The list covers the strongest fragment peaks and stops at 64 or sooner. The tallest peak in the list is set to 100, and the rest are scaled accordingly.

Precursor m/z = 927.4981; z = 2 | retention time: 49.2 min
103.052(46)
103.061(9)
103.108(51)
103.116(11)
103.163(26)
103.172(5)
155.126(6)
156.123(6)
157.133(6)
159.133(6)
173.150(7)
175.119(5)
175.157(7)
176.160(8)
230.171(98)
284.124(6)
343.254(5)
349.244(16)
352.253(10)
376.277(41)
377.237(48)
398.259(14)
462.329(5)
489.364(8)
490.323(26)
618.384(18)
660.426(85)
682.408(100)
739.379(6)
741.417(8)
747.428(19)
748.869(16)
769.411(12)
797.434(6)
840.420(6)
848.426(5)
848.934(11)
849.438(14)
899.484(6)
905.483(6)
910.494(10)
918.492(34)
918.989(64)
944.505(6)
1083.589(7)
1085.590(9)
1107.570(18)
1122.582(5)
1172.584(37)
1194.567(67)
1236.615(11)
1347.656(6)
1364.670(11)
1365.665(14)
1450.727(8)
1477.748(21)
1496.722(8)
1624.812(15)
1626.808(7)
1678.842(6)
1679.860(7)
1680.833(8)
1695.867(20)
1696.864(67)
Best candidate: [TMT6plex]-FLQEYFDGNLK[TMT6plex] and a sodium ion in place of a proton (+21.982 Da), position not fixed by the fragments (confidence 90%)
Precursor neutral mass: 1852.982 Da
Fragment annotation: y1 376.277, y2 489.364, y4 660.426, y5 797.434, y6 944.505, y7 1107.570, y8 1236.615, y9 1364.670, y10 1477.748, y10^2 739.379, b1 377.237, b2 490.323, b3 618.384, b4 747.428, b5 910.494, b7 1194.567, y9-NH3 1347.656, a1 349.244, a2 462.329, prec-H2O^2 918.492, prec-NH3^2 918.989, intact tag 230.171, y9+i 1365.665

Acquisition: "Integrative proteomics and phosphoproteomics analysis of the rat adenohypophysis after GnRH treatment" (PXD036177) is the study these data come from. Material from Rattus norvegicus was analysed. Sample details: material: adenohypophysis; multiplexed conditions: negative control and GnRH (gonadorelin) treated. Digestion enzyme: trypsin. Measured on Q Exactive HF (HCD).